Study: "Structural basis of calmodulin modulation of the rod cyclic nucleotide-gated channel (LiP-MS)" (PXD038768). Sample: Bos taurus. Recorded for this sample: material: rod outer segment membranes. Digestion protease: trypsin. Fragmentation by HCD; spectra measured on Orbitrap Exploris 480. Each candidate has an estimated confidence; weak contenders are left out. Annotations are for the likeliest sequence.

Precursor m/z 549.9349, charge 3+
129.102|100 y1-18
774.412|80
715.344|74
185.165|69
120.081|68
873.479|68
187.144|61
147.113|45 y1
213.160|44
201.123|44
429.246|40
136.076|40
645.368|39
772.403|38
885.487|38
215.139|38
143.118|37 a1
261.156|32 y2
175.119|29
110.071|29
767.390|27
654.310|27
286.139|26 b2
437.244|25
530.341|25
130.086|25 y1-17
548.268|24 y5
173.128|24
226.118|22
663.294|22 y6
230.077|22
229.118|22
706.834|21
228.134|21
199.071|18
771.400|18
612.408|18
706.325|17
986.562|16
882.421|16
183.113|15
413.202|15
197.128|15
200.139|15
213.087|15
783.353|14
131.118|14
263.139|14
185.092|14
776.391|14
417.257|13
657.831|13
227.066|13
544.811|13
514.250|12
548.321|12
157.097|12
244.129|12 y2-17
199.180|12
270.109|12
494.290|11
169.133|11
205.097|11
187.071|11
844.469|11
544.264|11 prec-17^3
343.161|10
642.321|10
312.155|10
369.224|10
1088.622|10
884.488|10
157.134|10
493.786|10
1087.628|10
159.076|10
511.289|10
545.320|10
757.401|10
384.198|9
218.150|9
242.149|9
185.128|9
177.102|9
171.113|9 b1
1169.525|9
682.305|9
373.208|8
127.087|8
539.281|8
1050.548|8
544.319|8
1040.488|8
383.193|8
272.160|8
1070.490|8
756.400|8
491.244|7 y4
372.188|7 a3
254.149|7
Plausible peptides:
1. [Carbamidomethyl]-LDNLMLDLDGTENK (outside chance)
2. LDNLM[Carbamidomethyl]LDLDGTENK (outside chance)
3. LDNLMLD[Carbamidomethyl]LDGTENK (outside chance)
The fragments leave the site open.